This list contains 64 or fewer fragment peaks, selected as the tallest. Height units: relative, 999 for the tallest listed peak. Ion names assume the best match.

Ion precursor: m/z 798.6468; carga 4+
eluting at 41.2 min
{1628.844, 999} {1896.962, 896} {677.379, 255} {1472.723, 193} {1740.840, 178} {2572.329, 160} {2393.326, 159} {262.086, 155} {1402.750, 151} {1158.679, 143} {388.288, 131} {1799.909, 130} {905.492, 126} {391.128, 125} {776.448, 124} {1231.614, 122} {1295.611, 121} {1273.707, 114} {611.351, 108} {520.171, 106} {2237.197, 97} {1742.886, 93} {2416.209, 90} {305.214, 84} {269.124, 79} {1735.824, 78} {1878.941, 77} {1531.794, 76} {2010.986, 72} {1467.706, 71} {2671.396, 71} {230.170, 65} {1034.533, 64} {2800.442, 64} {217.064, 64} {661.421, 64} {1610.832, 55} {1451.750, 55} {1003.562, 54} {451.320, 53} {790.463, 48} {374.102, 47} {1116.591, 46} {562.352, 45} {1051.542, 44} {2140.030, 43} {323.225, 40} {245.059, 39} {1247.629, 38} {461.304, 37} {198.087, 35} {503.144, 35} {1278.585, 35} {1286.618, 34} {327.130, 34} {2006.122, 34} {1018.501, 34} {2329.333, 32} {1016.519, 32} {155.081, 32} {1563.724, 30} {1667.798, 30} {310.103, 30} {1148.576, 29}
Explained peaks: y1 +K(+304.21) = 451.32 | y2 +C(+57.02) = 611.35 | y4 +K(+304.21)D = 1158.68 | y5 +D = 1273.71 | y6 +E = 1402.75 | y7 +E = 1531.79 | y8 +P = 1628.84 | y9 +N = 1742.89 | y10 +G = 1799.91 | y11 +P = 1896.96 | b2 +M(+15.99)N = 262.09 | b3 +E = 391.13 | b4 +E = 520.17 | b6 +VK(+304.21) = 1051.54 | b8 +ED = 1295.61 | b11 +PGN = 1563.72 | y8-H2O = 1610.83 | y11-H2O = 1878.94 | b2-CH4SO = 198.09 | b2-NH3 = 245.06 | b3-CH4SO = 327.13 | b3-NH3 = 374.10 | b4-NH3 = 503.14 | b7-CH4SO = 1116.59 | b8-CH4SO = 1231.61 | b8-NH3 = 1278.59 | internal PG = 155.08 | internal PGN = 269.12 | internal K(+304.21)E = 562.35 | internal EVK(+304.21) = 661.42 | internal K(+304.21)ED = 677.38 | internal VK(+304.21)ED = 776.45 | internal EEVK(+304.21) = 790.46 | internal PEEDK(+304.21)D = 1018.50 | cleaved tag = 305.21
Possible sequences:
* M(+15.99)NEEVK(+304.21)EDPGNPEEDK(+304.21)DC(+57.02)K(+304.21) (0.99)
Modified residues: oxidation on M1, a TMTpro tag on K6, a TMTpro tag on K16, carbamidomethylation on C18 and a TMTpro tag on K19
Molecular formula: C114[13C]21H218N28[15N]6O49S2
Calculated mass: 3190.5580 Da
Share of listed intensity explained: 68%
Precursor neutral mass: 3190.558 Da
Residues the ladder does not order: M1-N2, V5-K6, E7-D8, K16-D17

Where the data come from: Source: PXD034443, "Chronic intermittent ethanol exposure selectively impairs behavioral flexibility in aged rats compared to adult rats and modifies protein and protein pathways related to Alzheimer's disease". The origin of the sample is Rattus norvegicus. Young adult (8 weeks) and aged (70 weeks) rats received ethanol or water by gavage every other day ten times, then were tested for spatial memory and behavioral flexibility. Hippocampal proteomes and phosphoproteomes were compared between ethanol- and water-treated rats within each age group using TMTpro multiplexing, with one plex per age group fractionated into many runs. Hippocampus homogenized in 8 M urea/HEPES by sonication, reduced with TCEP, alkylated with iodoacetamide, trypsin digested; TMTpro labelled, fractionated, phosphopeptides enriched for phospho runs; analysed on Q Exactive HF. Sample details: material: hippocampus; time: young adult (8 weeks old at start); tmt mix: ethanol gavage and water gavage rats; fraction: 5. The peptides come from proteins digested with trypsin. Note that the instrument was Q Exactive HF.